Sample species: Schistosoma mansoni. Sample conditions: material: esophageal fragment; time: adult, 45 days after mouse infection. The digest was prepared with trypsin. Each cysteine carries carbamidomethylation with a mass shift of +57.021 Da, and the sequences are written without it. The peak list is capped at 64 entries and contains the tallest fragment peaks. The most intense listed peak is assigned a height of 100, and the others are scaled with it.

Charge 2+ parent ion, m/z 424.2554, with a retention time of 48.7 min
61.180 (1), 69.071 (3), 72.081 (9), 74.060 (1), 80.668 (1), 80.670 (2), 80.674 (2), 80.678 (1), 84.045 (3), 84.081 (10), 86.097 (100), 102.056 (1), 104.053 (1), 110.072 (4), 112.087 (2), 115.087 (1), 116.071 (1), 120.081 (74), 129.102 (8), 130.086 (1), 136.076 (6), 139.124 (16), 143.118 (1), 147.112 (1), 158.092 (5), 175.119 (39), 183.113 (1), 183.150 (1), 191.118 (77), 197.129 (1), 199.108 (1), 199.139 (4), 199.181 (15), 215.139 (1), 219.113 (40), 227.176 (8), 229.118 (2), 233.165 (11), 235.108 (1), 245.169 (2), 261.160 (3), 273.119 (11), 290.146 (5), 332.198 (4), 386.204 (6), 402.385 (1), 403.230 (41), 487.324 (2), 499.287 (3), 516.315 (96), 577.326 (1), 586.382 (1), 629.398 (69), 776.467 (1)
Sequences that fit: {"AFIIIDR": 0.99}
Modified residues: none | Molecular formula: C40H66N10O10 | Theoretical neutral mass: 846.4963 Da | Mass error: -0.1 ppm | Share of listed intensity explained: 87% | Observed mass: 846.496 Da | Residues whose order the peaks leave open: none
Fragment matches:
86.097 Imm-L/I
112.087 Imm-R-17
120.081 Imm-F
158.092 y1-17
175.119 y1
191.118 a2
199.181 int. II-28
219.113 b2
227.176 int. II
229.118 int. ID
233.165 int. FI-28
261.160 int. FI
273.119 y2-17
290.146 y2
332.198 b3
386.204 y3-17
403.230 y3
499.287 y4-17
516.315 y4
629.398 y5
776.467 y6